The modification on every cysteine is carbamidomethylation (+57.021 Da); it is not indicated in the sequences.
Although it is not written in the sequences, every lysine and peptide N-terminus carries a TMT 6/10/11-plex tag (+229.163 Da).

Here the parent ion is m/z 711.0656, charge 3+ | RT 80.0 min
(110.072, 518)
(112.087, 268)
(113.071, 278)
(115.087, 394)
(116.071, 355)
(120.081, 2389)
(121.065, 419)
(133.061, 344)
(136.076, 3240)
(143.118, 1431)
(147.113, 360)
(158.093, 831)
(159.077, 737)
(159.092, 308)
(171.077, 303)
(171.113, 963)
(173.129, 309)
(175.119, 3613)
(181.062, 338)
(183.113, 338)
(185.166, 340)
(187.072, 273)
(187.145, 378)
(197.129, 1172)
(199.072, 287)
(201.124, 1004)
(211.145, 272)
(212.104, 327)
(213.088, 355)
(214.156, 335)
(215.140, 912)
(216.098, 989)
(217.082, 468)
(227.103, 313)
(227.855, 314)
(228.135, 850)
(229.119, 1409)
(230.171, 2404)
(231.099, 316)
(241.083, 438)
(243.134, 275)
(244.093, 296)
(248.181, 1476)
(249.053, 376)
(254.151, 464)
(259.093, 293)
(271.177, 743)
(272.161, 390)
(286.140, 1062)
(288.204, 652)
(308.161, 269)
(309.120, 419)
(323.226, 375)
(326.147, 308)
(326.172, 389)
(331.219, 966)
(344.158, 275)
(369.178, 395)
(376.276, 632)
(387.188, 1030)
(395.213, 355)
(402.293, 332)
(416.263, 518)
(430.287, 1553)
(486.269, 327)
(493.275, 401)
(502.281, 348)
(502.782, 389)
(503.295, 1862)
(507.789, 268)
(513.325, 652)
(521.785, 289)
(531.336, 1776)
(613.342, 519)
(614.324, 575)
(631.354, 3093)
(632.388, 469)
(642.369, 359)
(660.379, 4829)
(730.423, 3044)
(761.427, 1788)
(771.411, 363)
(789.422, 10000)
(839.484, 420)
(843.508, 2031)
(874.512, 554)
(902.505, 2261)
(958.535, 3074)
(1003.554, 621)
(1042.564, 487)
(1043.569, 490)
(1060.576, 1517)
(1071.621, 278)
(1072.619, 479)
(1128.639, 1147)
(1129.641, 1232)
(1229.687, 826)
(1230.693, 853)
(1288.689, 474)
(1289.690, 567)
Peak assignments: y1 +R (175.119) | y2 +I (288.204) | y3 +Q (416.263) | y4 +S (503.295) | y5 +Q (631.354) | y6 +V (730.423) | y7 +L (843.508) | y8 +D (958.535) | y9 +I (1071.621) | y10 +G (1128.639) | y11 +T (1229.687) | b1 +T (331.219) | b2 +V (430.287) | b3 +T (531.336) | b4 +E (660.379) | b5 +E (789.422) | b6 +I (902.505) | b7 +T (1003.554) | b8 +G (1060.576) | b10 +ID (1288.689) | y1-NH3 (158.093) | y2-NH3 (271.177) | y4-NH3 (486.269) | y5-H2O (613.342) | y5-NH3 (614.324) | b3-H2O (513.325) | b4-H2O (642.369) | b5-H2O (771.411) | b8-H2O (1042.564) | a2 (402.293) | a4 (632.388) | a5 (761.427) | a6 (874.512) | internal GI-CO (143.118) | internal TG (159.077) | internal GI (171.113) | internal VT-CO (173.129) | internal VT-H2O (183.113) | internal IT-CO (187.145) | internal IT-H2O (197.129) | internal VT (201.124) | internal TE-H2O (213.088) | internal IT (215.140) | internal QS (216.098) | internal VQ (228.135) | internal ID (229.119) | internal TE (231.099) | internal EE-H2O (241.083) | internal EI (243.134) | internal ITG-H2O (254.151) | internal EE (259.093) | internal ITG (272.161) | internal GID (286.140) | internal QSQ-H2O (326.147) | internal QSQ (344.158) | internal TGID (387.188) | imm R-NH3 (112.087) | tag ion (230.171) | b8-H2O 13C (1043.569) | y10 13C (1129.641) | y11 13C (1230.693) | b10 13C (1289.690)
Candidate: TVTEEITGIDLVQSQIR (almost certain, 99%)
Modified residues: only the fixed ones
Calculated mass: 2130.1735 Da
Precursor mass error: +0.7 ppm
Cleavages seen: 16 of 16
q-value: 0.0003
Observed mass: 2130.175 Da

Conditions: Species of origin: Drosophila melanogaster. Digestion of the proteins employed trypsin. Fragmented by HCD.